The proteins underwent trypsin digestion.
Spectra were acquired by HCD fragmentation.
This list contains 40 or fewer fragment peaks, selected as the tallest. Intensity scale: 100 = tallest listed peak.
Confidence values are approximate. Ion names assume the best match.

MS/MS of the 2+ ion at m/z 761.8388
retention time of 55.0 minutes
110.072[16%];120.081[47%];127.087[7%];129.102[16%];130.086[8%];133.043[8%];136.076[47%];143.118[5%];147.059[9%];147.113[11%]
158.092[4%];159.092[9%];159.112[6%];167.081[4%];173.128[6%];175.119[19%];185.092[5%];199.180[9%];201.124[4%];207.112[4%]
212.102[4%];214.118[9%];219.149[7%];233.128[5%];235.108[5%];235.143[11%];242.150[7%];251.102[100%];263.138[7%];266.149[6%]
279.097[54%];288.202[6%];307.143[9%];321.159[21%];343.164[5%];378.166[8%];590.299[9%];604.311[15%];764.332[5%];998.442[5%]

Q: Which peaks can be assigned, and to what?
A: 251.10 a2 | 279.10 b2 | 136.08 Y immonium | 120.08 F immonium | 321.16 y2 | 129.10 y1-H2O | 604.31 y5 | 147.11 y1 | 235.14 int(YV-CO) | 133.04 C(cam) immonium | 130.09 y1-NH3 | 378.17 b3 | 263.14 int(YV) | 998.44 y8 | 185.09 int(PS) | 235.11 int(FS) | 167.08 int(PS-H2O) | 207.11 int(FS-CO)

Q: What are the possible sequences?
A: DYVFSFC[+57.0215]PSVC[+71.0371]K
Estimated confidence: 90%

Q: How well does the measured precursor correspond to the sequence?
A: Expected m/z 761.8389; deviation -0.1 ppm.